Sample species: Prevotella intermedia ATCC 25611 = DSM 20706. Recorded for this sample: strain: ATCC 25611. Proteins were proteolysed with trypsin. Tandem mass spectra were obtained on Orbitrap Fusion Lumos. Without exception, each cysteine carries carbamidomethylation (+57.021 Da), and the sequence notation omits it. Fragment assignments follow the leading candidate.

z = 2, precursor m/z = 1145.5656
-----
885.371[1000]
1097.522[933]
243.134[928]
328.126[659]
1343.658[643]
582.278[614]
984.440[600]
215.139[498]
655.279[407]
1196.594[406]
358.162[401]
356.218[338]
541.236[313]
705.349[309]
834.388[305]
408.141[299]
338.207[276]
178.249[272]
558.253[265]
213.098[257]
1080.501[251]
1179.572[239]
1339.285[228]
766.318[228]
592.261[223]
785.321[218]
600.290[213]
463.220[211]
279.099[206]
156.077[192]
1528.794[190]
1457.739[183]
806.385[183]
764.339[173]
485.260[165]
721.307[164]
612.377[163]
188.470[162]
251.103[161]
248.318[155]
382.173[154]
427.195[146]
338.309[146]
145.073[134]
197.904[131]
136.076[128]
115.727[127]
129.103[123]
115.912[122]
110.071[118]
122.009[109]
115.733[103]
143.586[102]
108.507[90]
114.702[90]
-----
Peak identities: 156.077: y1; 213.098: y2; 328.126: y3; 427.195: y4; 541.236: y5; 655.279: y6; 885.371: y8; 984.440: y9; 1097.522: y10; 1196.594: y11; 1343.658: y12; 243.134: b2; 356.218: b3; 485.260: b4; 600.290: b5; 834.388: b7; 766.318: y7-18; 1080.501: y10-17; 1179.572: y11-17; 338.207: b3-18; 582.278: b5-18; 215.139: a2; 251.103: internal-DY-28; 279.099: internal-DY; 358.162: internal-LED; 408.141: internal-EDY; 463.220: internal-DYAL; 110.071: immonium H; 136.076: immonium Y
Best hit: ELLEDYALFVLVTENNVDGH
Estimated confidence: 0.99
PTMs: none; Share of listed intensity explained: 72%; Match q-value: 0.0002; Measured neutral mass: 2289.117 Da